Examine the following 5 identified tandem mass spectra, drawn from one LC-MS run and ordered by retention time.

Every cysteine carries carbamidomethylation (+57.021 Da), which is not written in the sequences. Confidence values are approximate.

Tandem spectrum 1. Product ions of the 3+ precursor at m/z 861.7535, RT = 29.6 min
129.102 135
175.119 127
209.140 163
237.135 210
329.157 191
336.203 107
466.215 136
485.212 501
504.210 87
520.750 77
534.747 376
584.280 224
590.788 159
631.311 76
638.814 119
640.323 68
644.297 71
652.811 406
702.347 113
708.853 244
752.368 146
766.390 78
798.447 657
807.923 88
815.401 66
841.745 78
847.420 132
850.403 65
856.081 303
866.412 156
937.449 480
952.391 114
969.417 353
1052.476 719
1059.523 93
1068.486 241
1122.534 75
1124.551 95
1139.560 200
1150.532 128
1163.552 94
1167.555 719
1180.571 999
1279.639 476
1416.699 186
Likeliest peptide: (+43.01)-ERHPGSFDVVHVKDANGNSFATR
Conf.: near certain, 99%
Theoretical neutral mass: 2582.2374 Da | Precursor error: +0.5 ppm | Bond coverage: 12 of 22
Annotation: [(1180.571, "y11"), (1052.476, "y10"), (1167.555, "b10"), (485.212, "b8++"), (937.449, "y9"), (1279.639, "y12"), (652.811, "b11++"), (534.747, "b9++"), (969.417, "b8"), (856.081, "precursor-NH3+++"), (708.853, "y13++"), (1068.486, "b9"), (584.280, "b10++"), (237.135, "int(VH)"), (1139.560, "a10"), (329.157, "b2"), (1416.699, "y13"), (209.140, "int(VH-CO)"), (590.788, "y11++"), (866.412, "y8"), (752.368, "y7"), (466.215, "b3"), (1150.532, "b10-NH3"), (175.119, "y1"), (952.391, "b8-NH3"), (702.347, "b12++"), (336.203, "int(VVH)"), (1163.552, "y11-NH3"), (1059.523, "y20++"), (807.923, "y15++"), (504.210, "int(PGSFD)"), (766.390, "b13++"), (644.297, "b11-NH3++"), (640.323, "y12++")]

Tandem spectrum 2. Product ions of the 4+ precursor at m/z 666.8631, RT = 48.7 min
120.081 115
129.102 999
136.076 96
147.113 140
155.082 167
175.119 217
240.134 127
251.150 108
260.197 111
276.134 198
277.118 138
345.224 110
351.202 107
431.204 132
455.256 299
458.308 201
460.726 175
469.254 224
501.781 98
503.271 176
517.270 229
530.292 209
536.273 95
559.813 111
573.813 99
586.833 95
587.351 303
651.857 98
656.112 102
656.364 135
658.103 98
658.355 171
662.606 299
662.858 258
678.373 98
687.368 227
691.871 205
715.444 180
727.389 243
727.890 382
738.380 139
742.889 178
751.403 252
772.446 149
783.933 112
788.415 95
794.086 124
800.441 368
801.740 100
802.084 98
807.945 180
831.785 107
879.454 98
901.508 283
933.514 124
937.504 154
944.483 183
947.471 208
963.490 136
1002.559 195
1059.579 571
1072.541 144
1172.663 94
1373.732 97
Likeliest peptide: (+43.01)-KLEEKEHLLQSNIGTGEKELGLR
Conf.: near certain, 99%
Theoretical neutral mass: 2663.4242 Da | Precursor error: -0.4 ppm | Bond coverage: 14 of 22 | Protein's organism: Homo sapiens
Annotation: [(1059.579, "y10"), (587.351, "y5"), (662.606, "precursor-NH3++++"), (901.508, "y8"), (662.858, "precursor-NH3++++ M+1"), (751.403, "y14++"), (517.270, "b8-NH3++"), (687.368, "y13++"), (175.119, "y1"), (530.292, "y10++"), (458.308, "y4"), (1002.559, "y9"), (807.945, "y15++"), (715.444, "y6"), (742.889, "y14-NH3++"), (460.726, "b7-NH3++"), (738.380, "b12-NH3++"), (794.086, "y21+++"), (345.224, "y3"), (251.150, "int(HL)"), (831.785, "y22+++"), (573.813, "b9-NH3++"), (678.373, "y13-H2O++"), (501.781, "y9++"), (1373.732, "y13"), (586.833, "y11++"), (1172.663, "y11")]

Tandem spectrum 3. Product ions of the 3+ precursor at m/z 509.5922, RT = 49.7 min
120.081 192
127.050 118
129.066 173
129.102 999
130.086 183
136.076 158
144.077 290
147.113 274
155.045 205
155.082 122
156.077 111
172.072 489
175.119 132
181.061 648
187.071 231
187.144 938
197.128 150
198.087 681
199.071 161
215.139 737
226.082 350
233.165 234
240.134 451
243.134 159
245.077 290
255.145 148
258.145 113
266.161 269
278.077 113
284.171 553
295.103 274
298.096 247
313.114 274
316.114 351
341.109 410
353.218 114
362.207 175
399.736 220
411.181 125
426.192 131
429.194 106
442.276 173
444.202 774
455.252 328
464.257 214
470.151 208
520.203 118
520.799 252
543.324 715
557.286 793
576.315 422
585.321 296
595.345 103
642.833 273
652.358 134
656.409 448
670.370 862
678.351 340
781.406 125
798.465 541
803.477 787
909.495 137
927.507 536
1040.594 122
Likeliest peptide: (+43.01)-QADEIEKILCHK
Conf.: near certain, 99%
Theoretical neutral mass: 1525.7559 Da | Precursor error: -0.7 ppm | Bond coverage: 11 of 11 | Protein's organism: Homo sapiens
Annotation: [(129.102, "y1-H2O"), (670.370, "y5"), (557.286, "y4"), (444.202, "y3"), (215.139, "int(EI-CO)"), (284.171, "y2"), (798.465, "y6"), (927.507, "y7"), (172.072, "b1"), (240.134, "int(EK-H2O)"), (576.315, "y9-H2O++"), (341.109, "b3-NH3"), (316.114, "int(ADE)"), (226.082, "b2-NH3"), (678.351, "y11++"), (455.252, "y7-H2O++"), (585.321, "y9++"), (144.077, "a1"), (245.077, "int(DE)"), (147.113, "y1"), (642.833, "y10++"), (266.161, "y2-H2O"), (520.799, "y8++"), (298.096, "int(CH)"), (187.071, "int(AD)"), (399.736, "y6++"), (464.257, "y7++"), (470.151, "b4-NH3"), (130.086, "y1-NH3"), (243.134, "int(EI)"), (909.495, "y7-H2O"), (426.192, "y3-H2O"), (411.181, "int(LCH)"), (1040.594, "y8"), (258.145, "int(EK)")]

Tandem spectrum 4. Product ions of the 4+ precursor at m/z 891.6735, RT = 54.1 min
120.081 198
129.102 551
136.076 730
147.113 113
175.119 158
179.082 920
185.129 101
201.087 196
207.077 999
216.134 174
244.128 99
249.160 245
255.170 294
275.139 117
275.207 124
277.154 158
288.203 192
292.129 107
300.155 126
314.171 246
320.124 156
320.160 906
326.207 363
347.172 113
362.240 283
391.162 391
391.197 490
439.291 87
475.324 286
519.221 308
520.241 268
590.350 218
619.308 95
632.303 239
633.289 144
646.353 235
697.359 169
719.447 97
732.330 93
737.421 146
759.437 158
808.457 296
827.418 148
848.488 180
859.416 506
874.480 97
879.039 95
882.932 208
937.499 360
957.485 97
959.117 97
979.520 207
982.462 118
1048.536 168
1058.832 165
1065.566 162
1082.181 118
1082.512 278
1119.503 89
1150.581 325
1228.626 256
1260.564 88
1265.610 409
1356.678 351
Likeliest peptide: (+43.01)-YLAEVACGDDRKQTIDNSQGAYQEAFDISKK
Conf.: near certain, 99%
Theoretical neutral mass: 3562.6634 Da | Precursor error: +0.4 ppm | Bond coverage: 16 of 30 | Protein's organism: Homo sapiens
Annotation: [(207.077, "b1"), (179.082, "a1"), (320.160, "b2"), (136.076, "imm(Y)"), (129.102, "y1-H2O"), (391.197, "b3"), (937.499, "y8"), (1356.678, "y12"), (808.457, "y7"), (475.324, "y4"), (362.240, "y3"), (1082.512, "y29+++ M+1"), (520.241, "b4"), (1228.626, "y10"), (314.171, "int(LAE)"), (590.350, "y5"), (120.081, "imm(F)"), (201.087, "int(AE)"), (216.134, "int(SK)"), (1048.536, "y9-NH3"), (1065.566, "y9"), (737.421, "y6"), (300.155, "int(AEV)"), (275.207, "y2"), (1082.181, "y29+++"), (982.462, "y26+++"), (147.113, "y1"), (292.129, "int(YQ)"), (185.129, "int(LA)"), (619.308, "b5")]

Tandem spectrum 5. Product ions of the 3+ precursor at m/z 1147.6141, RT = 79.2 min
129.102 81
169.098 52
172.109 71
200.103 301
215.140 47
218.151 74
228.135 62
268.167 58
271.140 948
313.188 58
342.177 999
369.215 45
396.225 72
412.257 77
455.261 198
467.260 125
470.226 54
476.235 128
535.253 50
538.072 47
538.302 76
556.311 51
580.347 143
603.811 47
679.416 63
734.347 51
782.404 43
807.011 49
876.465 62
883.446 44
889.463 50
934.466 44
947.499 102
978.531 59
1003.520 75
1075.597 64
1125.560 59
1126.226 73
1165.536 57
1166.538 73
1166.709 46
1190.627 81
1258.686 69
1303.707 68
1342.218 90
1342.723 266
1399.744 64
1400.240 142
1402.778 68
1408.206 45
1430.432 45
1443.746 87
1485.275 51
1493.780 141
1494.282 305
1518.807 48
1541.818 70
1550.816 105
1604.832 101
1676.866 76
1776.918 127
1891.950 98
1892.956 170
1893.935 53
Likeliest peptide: (+43.01)-GVAALTSDPAVQAIVLDTASDVLDKASSLIEEAK
Conf.: very likely, 90%
Theoretical neutral mass: 3439.7934 Da | Precursor error: +7.9 ppm | Bond coverage: 18 of 33 | Protein's organism: Homo sapiens
Annotation: [(342.177, "b4"), (271.140, "b3"), (1494.282, "y29++ M+1"), (200.103, "b2"), (1342.723, "y26++ M+1"), (455.261, "b5"), (1892.956, "y18 M+1"), (580.347, "int(PAVQAI)"), (1400.240, "y27++ M+1"), (1493.780, "y29++"), (476.235, "y4"), (1776.918, "y17"), (467.260, "int(PAVQA)"), (947.499, "y9"), (1604.832, "y15"), (1891.950, "y18"), (1342.218, "y26++"), (129.102, "y1-H2O"), (1190.627, "y11"), (412.257, "int(VQAI)"), (538.302, "y10++"), (218.151, "y2"), (396.225, "int(PAVQ)"), (172.109, "a2"), (1541.818, "y30-NH3++"), (1303.707, "y12"), (1402.778, "y13"), (1075.597, "y10"), (1399.744, "y27++"), (876.465, "y8"), (228.135, "int(VQ)"), (313.188, "int(QAI)"), (268.167, "int(PAV)"), (169.098, "int(PA)"), (1485.275, "y29-NH3++"), (556.311, "b6"), (215.140, "int(LT)")]

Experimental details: Taxonomy: Homo sapiens. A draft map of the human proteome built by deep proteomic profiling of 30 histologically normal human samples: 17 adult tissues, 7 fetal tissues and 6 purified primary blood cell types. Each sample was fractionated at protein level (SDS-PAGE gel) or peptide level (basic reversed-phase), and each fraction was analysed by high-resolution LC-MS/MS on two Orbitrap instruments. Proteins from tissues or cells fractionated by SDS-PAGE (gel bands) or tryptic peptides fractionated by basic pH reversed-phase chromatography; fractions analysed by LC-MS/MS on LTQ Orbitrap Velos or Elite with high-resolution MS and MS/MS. Recorded for this sample: clinical group: histologically normal; time: adult; material: natural killer cells; extract: basic reversed-phase peptide fractionation; method: basic reversed-phase fractionation, LTQ Orbitrap Elite; fraction: 12. The digesting enzyme was trypsin. Fragmentation mode: HCD.